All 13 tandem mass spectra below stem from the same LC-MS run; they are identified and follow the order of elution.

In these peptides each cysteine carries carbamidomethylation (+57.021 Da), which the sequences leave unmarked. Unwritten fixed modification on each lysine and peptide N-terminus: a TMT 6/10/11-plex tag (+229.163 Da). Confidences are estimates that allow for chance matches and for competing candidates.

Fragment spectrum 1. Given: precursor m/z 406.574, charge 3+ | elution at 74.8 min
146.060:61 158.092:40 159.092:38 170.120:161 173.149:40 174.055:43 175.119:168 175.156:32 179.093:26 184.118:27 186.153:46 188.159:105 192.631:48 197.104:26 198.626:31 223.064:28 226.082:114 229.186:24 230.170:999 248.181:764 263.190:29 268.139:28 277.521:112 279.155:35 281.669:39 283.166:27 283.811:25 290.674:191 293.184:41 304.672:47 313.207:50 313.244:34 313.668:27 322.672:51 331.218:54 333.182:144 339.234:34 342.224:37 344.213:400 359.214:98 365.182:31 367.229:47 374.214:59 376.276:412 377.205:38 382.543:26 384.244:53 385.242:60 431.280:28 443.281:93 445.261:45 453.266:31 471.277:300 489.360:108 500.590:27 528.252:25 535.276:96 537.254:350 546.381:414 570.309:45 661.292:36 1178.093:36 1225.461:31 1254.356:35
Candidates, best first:
1) M(ox)ASHGIK: 95%
Mods: oxidation on M1
Calculated monoisotopic mass: 1216.7004 Da
Intensity explained: 38%
Organism: Homo sapiens
Measured neutral mass: 1216.700 Da
Residues whose order the peaks leave open: A2-S3
Peak identities: {"230.170": "tag ion", "546.381": "y3+", "376.276": "y1+", "471.277": "b3-CH4SO+", "489.360": "y2+", "535.276": "b3+", "385.242": "precursor-CH4SO+++", "384.244": "b2-CH4SO+", "377.205": "b1+", "342.224": "y4++", "365.182": "b5++"}

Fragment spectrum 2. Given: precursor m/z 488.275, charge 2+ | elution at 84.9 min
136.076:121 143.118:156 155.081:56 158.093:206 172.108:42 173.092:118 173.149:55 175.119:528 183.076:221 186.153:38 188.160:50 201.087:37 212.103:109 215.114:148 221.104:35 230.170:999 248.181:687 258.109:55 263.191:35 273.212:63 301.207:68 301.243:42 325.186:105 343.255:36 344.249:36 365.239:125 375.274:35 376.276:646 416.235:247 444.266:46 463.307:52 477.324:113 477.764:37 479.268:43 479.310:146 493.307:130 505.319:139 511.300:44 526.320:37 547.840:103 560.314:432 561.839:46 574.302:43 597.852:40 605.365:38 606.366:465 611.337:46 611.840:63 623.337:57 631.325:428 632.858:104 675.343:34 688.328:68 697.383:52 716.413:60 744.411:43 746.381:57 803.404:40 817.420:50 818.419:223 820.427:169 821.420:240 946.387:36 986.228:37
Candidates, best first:
1) ADTGGLGR: 98%
Mods: only the fixed ones
Calculated monoisotopic mass: 974.5348 Da
Intensity explained: 38%
Organism: Homo sapiens
Measured neutral mass: 974.535 Da
Residues whose order the peaks leave open: T3-G4
Peak identities: {"230.170": "tag ion", "175.119": "y1+", "560.314": "y6+", "631.325": "b5+", "416.235": "b2+", "158.093": "y1-NH3+", "215.114": "y2-NH3+", "301.207": "b1+", "273.212": "a1+", "716.413": "a6+", "574.302": "b4+", "479.268": "precursor-H2O++", "744.411": "b6+", "675.343": "y7+"}

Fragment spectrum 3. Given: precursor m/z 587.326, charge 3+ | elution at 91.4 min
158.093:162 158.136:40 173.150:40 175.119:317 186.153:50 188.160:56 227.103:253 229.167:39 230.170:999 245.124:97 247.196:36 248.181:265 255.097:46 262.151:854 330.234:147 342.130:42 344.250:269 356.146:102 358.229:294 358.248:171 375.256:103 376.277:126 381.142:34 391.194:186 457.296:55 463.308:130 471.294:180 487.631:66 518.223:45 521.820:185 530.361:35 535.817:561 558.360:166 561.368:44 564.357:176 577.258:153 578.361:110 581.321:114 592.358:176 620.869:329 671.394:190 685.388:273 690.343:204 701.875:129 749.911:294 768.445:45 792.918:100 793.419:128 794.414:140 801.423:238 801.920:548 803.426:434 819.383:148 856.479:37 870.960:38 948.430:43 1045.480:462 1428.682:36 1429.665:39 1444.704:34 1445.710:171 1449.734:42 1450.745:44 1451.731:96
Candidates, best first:
1) QKPEEIGEESR: 99%
Mods: only the fixed ones
Calculated monoisotopic mass: 1758.9518 Da
Intensity explained: 60%
Organism: Homo sapiens
Measured neutral mass: 1758.956 Da
Residues whose order the peaks leave open: none
Peak identities: {"230.170": "tag ion", "262.151": "y2+", "535.817": "b5++", "1045.480": "y9+", "620.869": "b7++", "175.119": "y1+", "358.229": "b1+", "749.911": "b9++", "685.388": "b8++", "227.103": "internal PE", "690.343": "y6+", "391.194": "y3+", "471.294": "b4++", "592.358": "b6++", "358.248": "b2++", "158.093": "y1-NH3+", "577.258": "y5+", "819.383": "y7+", "330.234": "a1+", "701.875": "y10++", "581.321": "precursor-H2O+++", "356.146": "internal PEE", "245.124": "y2-NH3+", "948.430": "y8+"}

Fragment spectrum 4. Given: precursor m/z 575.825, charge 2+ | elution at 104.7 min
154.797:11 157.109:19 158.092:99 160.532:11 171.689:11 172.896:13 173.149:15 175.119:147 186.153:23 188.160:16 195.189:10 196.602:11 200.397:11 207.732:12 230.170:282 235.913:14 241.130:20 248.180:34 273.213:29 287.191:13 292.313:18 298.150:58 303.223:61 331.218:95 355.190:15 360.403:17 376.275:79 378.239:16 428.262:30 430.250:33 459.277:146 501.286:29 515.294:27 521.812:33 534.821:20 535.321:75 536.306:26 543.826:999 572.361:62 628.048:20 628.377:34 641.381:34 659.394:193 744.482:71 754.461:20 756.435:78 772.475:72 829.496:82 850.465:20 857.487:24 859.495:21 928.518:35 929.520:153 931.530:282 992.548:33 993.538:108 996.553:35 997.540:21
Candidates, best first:
1) TQLSIGM(ox)R: 99%
Mods: oxidation on M7
Calculated monoisotopic mass: 1149.6379 Da
Intensity explained: 64%
Organism: Homo sapiens
Measured neutral mass: 1149.635 Da
Residues whose order the peaks leave open: none
Peak identities: {"543.826": "precursor-CH4SO++", "230.170": "tag ion", "659.394": "b4+", "175.119": "y1+", "459.277": "b2+", "158.092": "y1-NH3+", "331.218": "b1+", "829.496": "b6+", "756.435": "y7-CH4SO+", "772.475": "b5+", "744.482": "a5+", "572.361": "b3+", "303.223": "a1+", "628.377": "y6-CH4SO+", "641.381": "b4-H2O+", "428.262": "y4-CH4SO+", "515.294": "y5-CH4SO+", "754.461": "b5-H2O+", "157.109": "y1-H2O+"}

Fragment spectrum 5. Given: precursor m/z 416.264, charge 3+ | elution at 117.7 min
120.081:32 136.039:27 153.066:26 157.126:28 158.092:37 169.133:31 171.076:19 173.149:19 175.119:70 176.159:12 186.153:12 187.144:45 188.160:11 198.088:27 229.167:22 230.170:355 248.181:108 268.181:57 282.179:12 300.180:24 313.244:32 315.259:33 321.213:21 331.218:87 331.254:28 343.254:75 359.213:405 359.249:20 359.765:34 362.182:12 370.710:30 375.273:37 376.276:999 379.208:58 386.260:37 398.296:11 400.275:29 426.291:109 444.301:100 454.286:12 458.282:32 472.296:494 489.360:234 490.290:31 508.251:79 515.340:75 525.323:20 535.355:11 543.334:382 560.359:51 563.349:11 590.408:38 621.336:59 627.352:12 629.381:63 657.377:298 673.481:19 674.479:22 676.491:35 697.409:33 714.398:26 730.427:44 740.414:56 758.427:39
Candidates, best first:
1) ELANTIK: 99%
Mods: only the fixed ones
Calculated monoisotopic mass: 1245.7698 Da
Intensity explained: 70%
Organism: Homo sapiens
Measured neutral mass: 1245.770 Da
Residues whose order the peaks leave open: none
Peak identities: {"376.276": "y1+", "472.296": "b2+", "359.213": "b1+", "543.334": "b3+", "230.170": "tag ion", "657.377": "b4+", "489.360": "y2+", "444.301": "a2+", "331.218": "a1+", "515.340": "a3+", "629.381": "a4+", "740.414": "b5-H2O+", "730.427": "a5+", "758.427": "b5+", "590.408": "y3+", "359.249": "y1-NH3+", "525.323": "b3-H2O+", "454.286": "b2-H2O+"}

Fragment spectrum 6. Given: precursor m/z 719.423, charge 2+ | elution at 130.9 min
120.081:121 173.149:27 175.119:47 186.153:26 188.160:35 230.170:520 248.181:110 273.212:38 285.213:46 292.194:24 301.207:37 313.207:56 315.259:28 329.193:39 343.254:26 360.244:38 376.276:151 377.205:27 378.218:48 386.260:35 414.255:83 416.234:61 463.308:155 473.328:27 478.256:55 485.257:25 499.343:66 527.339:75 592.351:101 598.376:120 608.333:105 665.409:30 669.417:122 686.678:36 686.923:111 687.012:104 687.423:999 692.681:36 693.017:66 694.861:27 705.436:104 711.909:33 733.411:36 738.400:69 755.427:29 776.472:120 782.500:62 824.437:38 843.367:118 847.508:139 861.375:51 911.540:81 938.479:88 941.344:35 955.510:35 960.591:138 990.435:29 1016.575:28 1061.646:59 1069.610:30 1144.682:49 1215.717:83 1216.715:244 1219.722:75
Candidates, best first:
1) M(ox)TIAALESK: 99%
Mods: oxidation on M1
Calculated monoisotopic mass: 1436.8314 Da
Intensity explained: 56%
Organism: Homo sapiens
Measured neutral mass: 1436.831 Da
Residues whose order the peaks leave open: none
Peak identities: {"687.423": "y4-H2O+", "230.170": "tag ion", "463.308": "y2+", "376.276": "y1+", "847.508": "y6+", "960.591": "y7+", "669.417": "b5-CH4SO+", "598.376": "b4-CH4SO+", "776.472": "y5+", "705.436": "y4+", "592.351": "y3+", "414.255": "b2-CH4SO+", "911.540": "b7-CH4SO+", "527.339": "b3-CH4SO+", "782.500": "b6-CH4SO+", "1061.646": "y8+", "478.256": "b2+", "733.411": "b5+", "377.205": "b1+"}

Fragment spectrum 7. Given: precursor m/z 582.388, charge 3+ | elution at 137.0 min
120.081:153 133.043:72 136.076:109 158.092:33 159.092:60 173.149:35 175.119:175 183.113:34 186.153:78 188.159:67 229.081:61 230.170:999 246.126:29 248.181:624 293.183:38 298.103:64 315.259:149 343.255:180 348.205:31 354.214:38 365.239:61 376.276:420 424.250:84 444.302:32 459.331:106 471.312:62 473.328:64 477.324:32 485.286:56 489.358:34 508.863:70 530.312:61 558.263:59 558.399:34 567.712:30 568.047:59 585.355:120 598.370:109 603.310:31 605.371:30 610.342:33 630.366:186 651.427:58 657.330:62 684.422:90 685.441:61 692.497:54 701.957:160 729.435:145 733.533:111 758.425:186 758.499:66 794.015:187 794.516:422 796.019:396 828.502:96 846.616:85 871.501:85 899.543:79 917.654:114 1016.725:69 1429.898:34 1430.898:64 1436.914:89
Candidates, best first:
1) LTGEVVALKK: 99%
Mods: only the fixed ones
Calculated monoisotopic mass: 1744.1431 Da
Intensity explained: 43%
Organism: Homo sapiens
Measured neutral mass: 1744.142 Da
Residues whose order the peaks leave open: G3-E4
Peak identities: {"230.170": "tag ion", "376.276": "y1+", "630.366": "b4+", "343.255": "b1+", "701.957": "y9++", "315.259": "a1+", "729.435": "b5+", "917.654": "y4+", "733.533": "y2+", "459.331": "y4++", "828.502": "b6+", "846.616": "y3+", "899.543": "b7+", "508.863": "y5++", "1016.725": "y5+", "473.328": "a3+", "685.441": "b9++", "651.427": "y8++", "558.399": "y6++", "444.302": "b2+"}

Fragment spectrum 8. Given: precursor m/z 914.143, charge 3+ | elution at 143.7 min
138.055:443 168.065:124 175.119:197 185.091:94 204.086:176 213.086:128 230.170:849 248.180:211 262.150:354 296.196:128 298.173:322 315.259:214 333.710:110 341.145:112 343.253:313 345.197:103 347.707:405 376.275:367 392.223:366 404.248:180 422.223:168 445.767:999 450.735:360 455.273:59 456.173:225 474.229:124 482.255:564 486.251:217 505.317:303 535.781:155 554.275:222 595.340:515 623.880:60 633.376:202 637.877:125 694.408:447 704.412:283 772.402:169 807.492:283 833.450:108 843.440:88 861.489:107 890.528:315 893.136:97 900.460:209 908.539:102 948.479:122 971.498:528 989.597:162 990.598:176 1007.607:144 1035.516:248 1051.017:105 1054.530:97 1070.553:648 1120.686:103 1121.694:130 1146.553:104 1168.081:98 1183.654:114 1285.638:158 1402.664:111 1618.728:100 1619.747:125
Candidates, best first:
1) EIGGGEAGAVIGGSAGASPPSTLTPDSR: 90%
Mods: only the fixed ones
Calculated monoisotopic mass: 2739.3878 Da
Intensity explained: 20%
Organism: Homo sapiens
Measured neutral mass: 2739.407 Da
Residues whose order the peaks leave open: E1-E6, V10-I11, G12-A15, G16-S18, P19-T24, P25-D26
Peak identities: {"230.170": "tag ion", "971.498": "b9+", "262.150": "y2+", "900.460": "b8+", "175.119": "y1+", "772.402": "b6+", "1285.638": "y13+", "535.781": "y10++", "474.229": "y4+", "1183.654": "b11+", "843.440": "b7+"}

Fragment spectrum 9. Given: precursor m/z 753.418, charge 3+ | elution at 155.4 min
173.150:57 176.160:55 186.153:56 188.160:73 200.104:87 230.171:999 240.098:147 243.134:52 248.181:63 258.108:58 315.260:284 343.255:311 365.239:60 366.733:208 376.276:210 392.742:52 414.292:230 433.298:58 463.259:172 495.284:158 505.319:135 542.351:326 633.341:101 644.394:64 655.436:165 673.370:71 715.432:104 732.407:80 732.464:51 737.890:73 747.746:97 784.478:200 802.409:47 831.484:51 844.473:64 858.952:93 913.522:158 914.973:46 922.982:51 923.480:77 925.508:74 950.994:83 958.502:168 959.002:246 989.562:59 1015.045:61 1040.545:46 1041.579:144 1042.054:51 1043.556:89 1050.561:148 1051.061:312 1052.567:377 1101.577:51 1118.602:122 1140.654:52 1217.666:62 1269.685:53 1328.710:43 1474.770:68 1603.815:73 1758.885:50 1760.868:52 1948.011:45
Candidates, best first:
1) IAQLEEQVEQEAREK: 99%
Mods: only the fixed ones
Calculated monoisotopic mass: 2257.2320 Da
Intensity explained: 71%
Organism: Homo sapiens
Measured neutral mass: 2257.232 Da
Residues whose order the peaks leave open: Q10-E11, A12-R13
Peak identities: {"230.171": "tag ion", "542.351": "b3+", "343.255": "b1+", "315.260": "a1+", "959.002": "y14++ M+1", "414.292": "b2+", "376.276": "y1+", "366.733": "y4++", "784.478": "b5+", "958.502": "y14++", "655.436": "b4+", "495.284": "y6++", "913.522": "b6+", "240.098": "internal EQ-H2O", "1041.579": "b7+", "505.319": "y2+", "1118.602": "y7+", "715.432": "y4-NH3+", "747.746": "precursor-NH3+++", "858.952": "y12++", "200.104": "internal AQ", "923.480": "y13++ M+1", "737.890": "y10++", "1603.815": "y11+", "673.370": "y9++", "1474.770": "y10+", "644.394": "y3-NH3+", "844.473": "y5-NH3+", "1217.666": "y8+", "989.562": "y6+", "258.108": "internal EQ", "1269.685": "b9+", "243.134": "internal LE", "1140.654": "b8+", "732.464": "y4+", "922.982": "y13++", "1101.577": "y7-NH3+", "802.409": "y11++", "1328.710": "y9-NH3+"}

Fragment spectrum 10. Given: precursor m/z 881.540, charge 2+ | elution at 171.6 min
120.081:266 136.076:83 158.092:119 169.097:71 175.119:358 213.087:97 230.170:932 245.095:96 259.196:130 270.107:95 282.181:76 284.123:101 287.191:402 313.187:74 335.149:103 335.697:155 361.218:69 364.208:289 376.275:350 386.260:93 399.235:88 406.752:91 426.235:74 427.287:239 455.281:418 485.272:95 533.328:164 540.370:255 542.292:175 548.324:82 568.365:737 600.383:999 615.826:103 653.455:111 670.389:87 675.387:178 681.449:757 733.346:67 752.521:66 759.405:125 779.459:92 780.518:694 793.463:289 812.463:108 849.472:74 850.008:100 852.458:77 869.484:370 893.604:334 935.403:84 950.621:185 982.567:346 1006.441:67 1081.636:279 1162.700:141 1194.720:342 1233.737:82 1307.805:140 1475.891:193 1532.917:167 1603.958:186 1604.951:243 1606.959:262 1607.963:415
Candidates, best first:
1) GPALLVLGPDAIQLR: 99%
Mods: only the fixed ones
Calculated monoisotopic mass: 1761.0715 Da
Intensity explained: 67%
Organism: Homo sapiens
Measured neutral mass: 1761.065 Da
Residues whose order the peaks leave open: P2-A3, P9-D10, I12-L14
Peak identities: {"600.383": "y5+", "230.170": "tag ion", "681.449": "b5+", "568.365": "b4+", "780.518": "b6+", "455.281": "b3+", "287.191": "b1+", "869.484": "y8+", "175.119": "y1+", "982.567": "y9+", "1194.720": "y11+", "893.604": "b7+", "1081.636": "y10+", "540.370": "a4+", "427.287": "a3+", "1475.891": "y14+", "950.621": "b8+", "1162.700": "b10+", "1307.805": "y12+", "259.196": "a1+", "158.092": "y1-NH3+", "653.455": "a5+", "812.463": "y7+", "284.123": "internal PDA", "213.087": "internal PD", "270.107": "internal GPD", "399.235": "y3-NH3+", "1233.737": "b11+", "852.458": "y8-NH3+", "282.181": "internal PAL", "426.235": "y8-H2O++", "313.187": "internal AIQ", "169.097": "internal PA", "752.521": "a6+"}

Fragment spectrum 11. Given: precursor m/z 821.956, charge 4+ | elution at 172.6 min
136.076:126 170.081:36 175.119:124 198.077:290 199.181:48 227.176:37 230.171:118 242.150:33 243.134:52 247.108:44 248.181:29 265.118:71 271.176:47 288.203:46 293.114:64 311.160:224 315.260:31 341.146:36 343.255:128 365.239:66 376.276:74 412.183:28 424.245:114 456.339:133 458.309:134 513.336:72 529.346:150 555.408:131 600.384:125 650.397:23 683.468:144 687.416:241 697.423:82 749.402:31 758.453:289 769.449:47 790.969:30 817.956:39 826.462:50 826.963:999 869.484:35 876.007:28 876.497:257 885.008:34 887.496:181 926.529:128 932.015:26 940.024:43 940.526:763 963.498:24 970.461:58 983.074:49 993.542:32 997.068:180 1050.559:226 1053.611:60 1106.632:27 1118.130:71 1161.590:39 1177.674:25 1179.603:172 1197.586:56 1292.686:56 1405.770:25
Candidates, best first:
1) LIVQPNTRLEGSDVQLLEYEASAAGLIR: 99%
Mods: only the fixed ones
Calculated monoisotopic mass: 3283.7979 Da
Intensity explained: 77%
Organism: Homo sapiens
Measured neutral mass: 3283.795 Da
Residues whose order the peaks leave open: P5-E10, G11-S12, G25-L26
Peak identities: {"826.963": "b13++", "940.526": "b15++", "758.453": "y8+", "876.497": "b14++", "687.416": "y7+", "1050.559": "y10+", "887.496": "y9+", "997.068": "b16++", "1179.603": "y11+", "529.346": "y5+", "683.468": "b4+", "458.309": "y4+", "456.339": "b2+", "555.408": "b3+", "343.255": "b1+", "136.076": "Imm-Y", "600.384": "y6+", "175.119": "y1+", "230.171": "tag ion", "697.423": "b10++", "1118.130": "b18++", "265.118": "internal EY-CO", "293.114": "internal EY", "1053.611": "b17++", "1292.686": "y12+", "243.134": "internal LE", "199.181": "internal LL-CO", "271.176": "y2-NH3+", "769.449": "b12++", "288.203": "y2+", "1161.590": "y11-H2O+", "817.956": "b13-H2O++", "227.176": "internal LL", "869.484": "y9-H2O+", "242.150": "internal QL", "315.260": "a1+", "932.015": "b15-NH3++", "1405.770": "y13+"}

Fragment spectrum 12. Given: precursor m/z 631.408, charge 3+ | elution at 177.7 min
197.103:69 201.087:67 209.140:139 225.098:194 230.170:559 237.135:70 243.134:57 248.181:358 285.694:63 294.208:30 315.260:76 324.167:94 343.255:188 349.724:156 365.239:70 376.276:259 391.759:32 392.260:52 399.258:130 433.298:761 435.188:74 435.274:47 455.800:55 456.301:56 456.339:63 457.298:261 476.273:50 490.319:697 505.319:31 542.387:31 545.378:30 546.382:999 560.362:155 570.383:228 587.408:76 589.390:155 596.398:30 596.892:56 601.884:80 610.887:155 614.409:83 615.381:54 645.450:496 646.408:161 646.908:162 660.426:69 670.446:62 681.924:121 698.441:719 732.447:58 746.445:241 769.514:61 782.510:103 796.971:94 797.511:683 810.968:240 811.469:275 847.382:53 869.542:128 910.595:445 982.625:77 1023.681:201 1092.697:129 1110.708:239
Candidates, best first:
1) LNLQVLLSHVLGK: 99%
Mods: only the fixed ones
Calculated monoisotopic mass: 1891.2024 Da
Intensity explained: 63%
Measured neutral mass: 1891.202 Da
Residues whose order the peaks leave open: none
Peak identities: {"546.382": "y3+", "433.298": "y2+", "698.441": "b4+", "797.511": "b5+", "230.170": "tag ion", "645.450": "y4+", "910.595": "b6+", "457.298": "b2+", "376.276": "y1+", "1110.708": "b8+", "570.383": "b3+", "1023.681": "b7+", "225.098": "internal SH", "343.255": "b1+", "209.140": "internal HV-CO", "1092.697": "b8-H2O+", "869.542": "y6+", "782.510": "y5+", "324.167": "internal SHV", "982.625": "y7+", "315.260": "a1+", "237.135": "internal HV", "197.103": "internal SH-CO", "670.446": "a4+", "769.514": "a5+", "615.381": "b9-H2O++", "435.274": "y6++", "391.759": "y5++", "542.387": "a3+"}

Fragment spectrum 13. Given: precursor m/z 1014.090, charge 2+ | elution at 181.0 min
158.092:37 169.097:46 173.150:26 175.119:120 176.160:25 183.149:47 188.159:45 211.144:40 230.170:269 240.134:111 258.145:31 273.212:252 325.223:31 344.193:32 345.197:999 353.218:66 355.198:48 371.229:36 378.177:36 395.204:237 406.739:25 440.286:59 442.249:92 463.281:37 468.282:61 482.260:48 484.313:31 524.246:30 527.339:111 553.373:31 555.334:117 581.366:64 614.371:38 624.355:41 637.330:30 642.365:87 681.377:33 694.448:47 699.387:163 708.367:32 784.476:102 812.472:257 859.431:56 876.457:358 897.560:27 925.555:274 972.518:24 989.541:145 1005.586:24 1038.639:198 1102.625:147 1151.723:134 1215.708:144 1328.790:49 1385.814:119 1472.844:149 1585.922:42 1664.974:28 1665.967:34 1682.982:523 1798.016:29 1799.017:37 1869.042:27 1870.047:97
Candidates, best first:
1) DPLSGLLLLPAALEGYR: 99%
Mods: only the fixed ones
Calculated monoisotopic mass: 2026.1666 Da
Intensity explained: 87%
Organism: Homo sapiens
Measured neutral mass: 2026.165 Da
Residues whose order the peaks leave open: P10-A11, G15-Y16
Peak identities: {"345.197": "b1+", "1682.982": "y16+", "876.457": "y8+", "925.555": "b7+", "230.170": "tag ion", "812.472": "b6+", "395.204": "y3+", "1038.639": "b8+", "699.387": "b5+", "1472.844": "y14+", "1102.625": "y10+", "989.541": "y9+", "1215.708": "y11+", "1151.723": "b9+", "175.119": "y1+", "1385.814": "y13+", "555.334": "b3+", "240.134": "internal PAA", "527.339": "a3+", "784.476": "a6+", "442.249": "b2+", "642.365": "b4+", "353.218": "internal LPAA", "581.366": "internal PLSGLL", "468.282": "internal PLSGL", "859.431": "y8-NH3+", "1328.790": "y12+", "355.198": "internal PLSG", "482.260": "internal PAALE", "183.149": "internal PL-CO", "169.097": "internal PA", "1585.922": "y15+", "624.355": "b4-H2O+", "211.144": "internal PL", "614.371": "a4+", "158.092": "y1-NH3+", "371.229": "internal LSGL", "378.177": "y3-NH3+", "1665.967": "y16-NH3+", "681.377": "b5-H2O+", "708.367": "y6+", "258.145": "internal LSG", "637.330": "y5+", "524.246": "y4+", "1664.974": "y16-H2O+", "897.560": "a7+", "972.518": "y9-NH3+"}

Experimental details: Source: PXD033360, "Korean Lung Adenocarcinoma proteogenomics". Sample source (organism): Homo sapiens. Sample details: material: lung tissue; clinical group: never-smoker lung adenocarcinoma without EGFR or ALK alteration; extract: tryptic peptides, high-pH reversed-phase fraction, global proteome; fraction: 23. Digestion protease: trypsin. For these measurements the instrument was Q Exactive and fragmentation was done by HCD.